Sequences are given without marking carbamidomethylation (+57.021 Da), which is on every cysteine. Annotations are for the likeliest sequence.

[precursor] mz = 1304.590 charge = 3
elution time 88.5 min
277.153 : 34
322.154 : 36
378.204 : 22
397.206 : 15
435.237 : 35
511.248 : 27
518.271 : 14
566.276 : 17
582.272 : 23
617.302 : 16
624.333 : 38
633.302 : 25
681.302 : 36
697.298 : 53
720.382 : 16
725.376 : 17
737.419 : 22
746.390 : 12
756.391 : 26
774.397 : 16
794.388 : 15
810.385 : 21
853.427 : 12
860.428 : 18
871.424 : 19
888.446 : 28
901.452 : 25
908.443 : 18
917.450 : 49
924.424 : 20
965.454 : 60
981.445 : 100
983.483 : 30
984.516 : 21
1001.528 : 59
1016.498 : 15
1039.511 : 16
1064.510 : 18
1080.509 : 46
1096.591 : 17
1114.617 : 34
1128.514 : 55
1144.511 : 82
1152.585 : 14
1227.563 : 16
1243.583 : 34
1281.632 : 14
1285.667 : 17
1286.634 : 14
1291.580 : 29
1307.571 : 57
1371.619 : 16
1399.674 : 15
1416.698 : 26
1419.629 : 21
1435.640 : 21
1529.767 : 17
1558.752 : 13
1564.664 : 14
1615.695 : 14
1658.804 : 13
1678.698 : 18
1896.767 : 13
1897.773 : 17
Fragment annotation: 981.445: y8, 1144.511: y9, 1001.528: b9, 1307.571: y10, 697.298: y5, 917.450: y8-CH4SO, 1080.509: y9-CH4SO, 624.333: int. PEGLNI, 322.154: y2, 435.237: y3, 277.153: b2, 1114.617: b10, 888.446: b8, 511.248: int. PEGLN, 1416.698: b13, 756.391: b7-H2O, 633.302: y5-CH4SO, 582.272: y4, 378.204: b3, 810.385: y6, 984.516: b9-NH3, 1435.640: y11, 924.424: y7, 871.424: b8-NH3, 1678.698: y13, 860.428: y7-CH4SO, 1285.667: b12, 1096.591: b10-H2O, 1897.773: y15+i, 774.397: b7, 1399.674: b13-NH3, 397.206: int. PEGL, 518.271: y4-CH4SO, 1564.664: y12, 1896.767: y15
Proposed peptides: {"IYTPEGLNILGNMIEGNADSMNEQYYGNIDM[+15.9949]LM[+15.9949]R": "high, 99%"}
Molecular formula: C166H259N43O58S4; Bonds covered: 21 of 33; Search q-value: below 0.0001; Observed mass: 3910.748 Da; Residues whose order the peaks leave open: I1-Y2, P4-L7, G11-N12, I14-D19, S20-M21, M33-R34

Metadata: The sample derives from Nasonia vitripennis. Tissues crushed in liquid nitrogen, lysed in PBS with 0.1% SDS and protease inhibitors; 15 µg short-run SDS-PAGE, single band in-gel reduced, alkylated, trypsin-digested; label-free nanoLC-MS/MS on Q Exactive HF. Cleaved with trypsin. For these measurements the instrument was Q Exactive HF.